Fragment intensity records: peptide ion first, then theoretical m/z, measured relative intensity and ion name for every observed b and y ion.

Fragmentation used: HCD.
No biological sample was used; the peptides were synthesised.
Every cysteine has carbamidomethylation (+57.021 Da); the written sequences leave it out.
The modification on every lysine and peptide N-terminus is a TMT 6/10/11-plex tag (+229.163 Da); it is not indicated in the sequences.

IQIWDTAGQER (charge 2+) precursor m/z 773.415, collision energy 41
175.119; 0.630 y1
304.162; 0.070 y2
343.254; 0.670 b1
432.220; 0.030 y3
471.313; 1.000 b2
489.242; 0.110 y4
560.279; 0.150 y5
584.397; 0.400 b3
661.326; 0.910 y6
770.476; 0.090 b4
776.353; 0.110 y7
885.503; 0.330 b5
962.433; 0.150 y8
986.551; 0.070 b6
1057.588; 0.020 b7
1075.517; 0.080 y9
1114.609; 0.040 b8
1203.575; 0.080 y10
1371.711; 0.040 b10

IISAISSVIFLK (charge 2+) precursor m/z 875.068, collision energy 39
343.254; 1.000 b1
376.276; 0.750 y1
456.338; 0.590 b2
489.360; 0.400 y2
543.370; 0.550 b3
614.407; 0.670 b4
636.428; 0.590 y3
727.492; 0.450 b5
749.512; 0.360 y4
814.524; 0.360 b6
848.581; 0.100 y5
901.556; 0.280 b7
935.613; 0.250 y6
1000.624; 0.260 b8
1022.645; 0.350 y7
1113.708; 0.220 b9
1135.729; 0.210 y8
1206.766; 0.090 y9
1260.776; 0.080 b10
1293.798; 0.280 y10
1373.861; 0.070 b11
1406.882; 0.190 y11

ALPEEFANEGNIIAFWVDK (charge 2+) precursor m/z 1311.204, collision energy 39
301.207; 1.000 b1
376.276; 0.780 y1
414.291; 0.780 b2
491.303; 0.170 y2
511.344; 0.070 b3
590.371; 0.150 y3
640.387; 0.120 b4
769.429; 0.290 b5
776.450; 0.290 y4
916.498; 0.150 b6
923.519; 0.210 y5
987.535; 0.150 b7
994.556; 0.210 y6
1107.640; 0.140 y7
1230.620; 0.080 b9
1391.788; 0.060 y10
1401.685; 0.140 b11

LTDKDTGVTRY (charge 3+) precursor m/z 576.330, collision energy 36
182.081; 0.070 y1
338.182; 0.035 y2
343.254; 0.186 b1
439.230; 0.035 y3
444.302; 0.058 b2
458.797; 0.058 b4 2+
516.310; 1.000 b5 2+
559.329; 0.465 b3
566.834; 0.070 b6 2+
584.830; 0.326 y8 2+
595.345; 0.488 b7 2+
642.343; 0.035 y9 2+
644.879; 0.244 b8 2+
692.867; 0.140 y10 2+
695.403; 0.233 b9 2+
696.367; 0.744 y6
811.394; 0.047 y7
1132.661; 0.023 b6

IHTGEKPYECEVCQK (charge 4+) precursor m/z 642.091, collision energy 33
240.660; 0.030 b2 2+
252.671; 0.020 y2 2+
291.184; 0.040 b3 2+
319.695; 0.020 b4 2+
332.686; 0.310 y3 2+
343.254; 0.110 b1
375.566; 0.150 b6 3+
376.276; 0.640 y1
382.220; 0.040 y4 2+
384.216; 0.080 b5 2+
407.917; 0.050 b7 3+
462.271; 0.100 b8 3+
480.313; 0.110 b2
504.334; 0.640 y2
558.629; 0.300 b10 3+
562.845; 1.000 b6 2+
581.361; 0.030 b3
601.643; 0.640 b11 3+
611.371; 0.020 b7 2+
634.666; 0.090 b12 3+
638.382; 0.010 b4
664.365; 0.970 y3
692.903; 0.110 b8 2+
757.424; 0.240 b9 2+
763.433; 0.160 y4
767.425; 0.030 b5
837.440; 0.080 b10 2+
892.476; 0.030 y5
901.961; 0.420 b11 2+
951.495; 0.100 b12 2+

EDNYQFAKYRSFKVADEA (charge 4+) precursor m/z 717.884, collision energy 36
359.213; 0.192 b1
474.240; 0.769 b2
588.283; 1.000 b3
591.982; 0.154 b10 3+
615.021; 0.077 y12 3+
706.730; 0.038 y14 3+
707.880; 0.115 y10 2+
727.888; 0.192 b8 2+
751.346; 0.346 b4
761.084; 0.115 y15 3+
799.099; 0.308 y16 3+
809.419; 0.077 b9 2+
837.441; 0.115 y17 3+
861.488; 0.038 y6
879.405; 0.231 b5
886.509; 0.115 y11 2+
922.028; 0.154 y12 2+
995.562; 0.154 y13 2+
1059.591; 0.038 y14 2+
1095.588; 0.077 y8

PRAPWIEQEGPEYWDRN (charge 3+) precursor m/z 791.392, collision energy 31
133.061; 0.030 y1
242.166; 0.060 b2 2+
277.684; 0.060 b3 2+
289.162; 0.370 y2
326.211; 0.020 b4 2+
404.189; 0.110 y3
419.250; 0.240 b5 2+
475.792; 0.380 b6 2+
483.324; 0.030 b2
490.217; 0.230 y7 2+
518.728; 0.060 y8 2+
540.314; 0.750 b7 2+
554.361; 0.060 b3
604.343; 0.760 b8 2+
668.864; 1.000 b9 2+
697.375; 0.580 b10 2+
745.901; 0.030 b11 2+
810.423; 0.310 b12 2+
837.493; 0.180 b5
882.374; 0.060 y6
891.954; 0.170 b13 2+
950.577; 0.140 b6
979.427; 0.270 y7
1036.448; 0.540 y8
1042.507; 0.170 b15 2+
1079.620; 0.150 b7
1165.491; 0.180 y9
1207.678; 0.050 b8
1293.549; 0.080 y10
1336.721; 0.050 b9
1393.743; 0.050 b10
1422.592; 0.060 y11

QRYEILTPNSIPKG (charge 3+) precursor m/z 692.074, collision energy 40
257.669; 0.020 b2 2+
265.679; 0.040 y3 2+
339.200; 0.020 b3 2+
358.229; 0.010 b1
403.722; 0.340 b4 2+
433.297; 0.120 y2
460.264; 0.180 b5 2+
514.330; 0.020 b2
516.806; 0.130 b6 2+
530.350; 1.000 y3
567.329; 0.050 b7 2+
615.856; 0.030 b8 2+
643.434; 0.050 y4
672.877; 0.030 b9 2+
677.393; 0.010 b3
730.466; 0.030 y5
806.436; 0.140 b4
844.509; 0.020 y6
919.520; 0.080 b5
941.562; 0.040 y7
1032.604; 0.040 b6
1230.704; 0.030 b8

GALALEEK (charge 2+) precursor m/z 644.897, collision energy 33
287.192; 0.270 b1
358.229; 0.740 b2
376.276; 0.990 y1
471.313; 0.910 b3
505.318; 0.690 y2
542.350; 1.000 b4
634.361; 0.720 y3
655.434; 0.700 b5
747.445; 0.690 y4
784.477; 0.690 b6
818.482; 0.950 y5
913.519; 0.620 b7
1002.603; 0.170 y7